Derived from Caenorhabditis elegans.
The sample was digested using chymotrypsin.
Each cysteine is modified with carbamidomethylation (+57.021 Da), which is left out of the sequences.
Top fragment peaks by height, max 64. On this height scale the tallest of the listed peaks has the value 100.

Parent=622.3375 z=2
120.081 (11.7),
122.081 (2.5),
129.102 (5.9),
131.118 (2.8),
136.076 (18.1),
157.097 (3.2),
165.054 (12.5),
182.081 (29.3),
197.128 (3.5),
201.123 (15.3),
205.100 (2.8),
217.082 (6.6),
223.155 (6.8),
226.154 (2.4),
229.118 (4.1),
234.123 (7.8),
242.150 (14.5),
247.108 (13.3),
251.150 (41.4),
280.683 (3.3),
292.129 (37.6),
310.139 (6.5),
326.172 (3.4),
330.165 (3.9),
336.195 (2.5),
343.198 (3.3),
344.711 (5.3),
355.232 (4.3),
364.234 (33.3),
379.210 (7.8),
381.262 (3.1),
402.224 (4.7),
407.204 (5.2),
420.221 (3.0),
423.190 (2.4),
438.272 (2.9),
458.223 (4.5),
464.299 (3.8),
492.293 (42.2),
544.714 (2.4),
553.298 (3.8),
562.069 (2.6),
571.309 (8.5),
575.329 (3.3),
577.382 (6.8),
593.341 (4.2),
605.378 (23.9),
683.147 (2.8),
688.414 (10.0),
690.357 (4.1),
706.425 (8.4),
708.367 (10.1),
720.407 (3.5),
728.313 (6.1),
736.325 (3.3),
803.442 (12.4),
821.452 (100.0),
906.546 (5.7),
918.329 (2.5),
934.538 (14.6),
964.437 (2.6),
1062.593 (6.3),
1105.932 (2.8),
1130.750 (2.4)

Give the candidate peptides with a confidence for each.
IHLQLTDIQY (99%)

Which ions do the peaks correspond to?
b7 = 821.45, b4 = 492.29, b2 = 251.15, y2-18 = 292.13, b3 = 364.23, y1 = 182.08, b5 = 605.38, imm Y = 136.08, internal DI-28 = 201.12, b8 = 934.54, internal LQ = 242.15, b7-18 = 803.44, b6-18 = 688.41, b6 = 706.43, internal HLQ = 379.21, a2 = 223.16, a5 = 577.38, internal TD = 217.08, y2 = 310.14, b9 = 1062.59, a8 = 906.55, b6-18^2 = 344.71, b7-18^2 = 402.22, internal QLTD = 458.22, internal LQL = 355.23, internal DI = 229.12, internal LTD = 330.17, a4 = 464.30, internal QLT = 343.20

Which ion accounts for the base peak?
m/z: 821.452 | Ion: b7 | Description: the first 7 residues (IHLQLTD), charge 1+

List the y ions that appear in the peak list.
y1 and y2.

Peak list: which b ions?
b2, b3, b4, b5, b6, b7, b8 and b9.

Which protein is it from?
Vitellogenin-5 (vit-5, P06125), residues 68 to 77.